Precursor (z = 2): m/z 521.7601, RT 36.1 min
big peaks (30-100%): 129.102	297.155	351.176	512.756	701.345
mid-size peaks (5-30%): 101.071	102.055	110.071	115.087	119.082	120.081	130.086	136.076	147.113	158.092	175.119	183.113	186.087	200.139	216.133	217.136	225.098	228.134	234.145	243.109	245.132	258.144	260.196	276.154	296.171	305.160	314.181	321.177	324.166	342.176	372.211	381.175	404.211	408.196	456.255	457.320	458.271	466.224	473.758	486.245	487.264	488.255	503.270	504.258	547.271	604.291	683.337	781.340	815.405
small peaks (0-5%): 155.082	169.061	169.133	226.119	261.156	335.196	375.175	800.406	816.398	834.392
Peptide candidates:
* QGGVPGPESSK (firm, 99%)
Monoisotopic mass: 1041.5091 Da
Bond coverage: 8 of 10
Protein: Rho GTPase-activating protein 31 (ARHGAP31, Q2M1Z3)
Neutral mass: 1041.506 Da
Residues whose order the peaks leave open: Q1-G2, P7-E8
Identified fragments: 147.113 y1+ | 234.145 y2+ | 321.177 y3+ | 547.271 y5+ | 604.291 y6+ | 701.345 y7+ | 351.176 y7++ | 800.406 y8+ | 186.087 b2+ | 243.109 b3+ | 342.176 b4+ | 129.102 y1-H2O+ | 130.086 y1-NH3+ | 216.133 y2-H2O+ | 683.337 y7-H2O+ | 169.061 b2-NH3+ | 225.098 b3-H2O+ | 324.166 b4-H2O+ | 101.071 a1+ | 158.092 a2+ | 314.181 a4+ | 512.756 p-H2O++ | 155.082 int PG | 381.175 int PGPE | 102.055 imm(E)

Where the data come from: Biological source: Homo sapiens. Sample details: material: cell line; strain: TYKNUCP. Digestion was done with trypsin. Fragmentation used: HCD.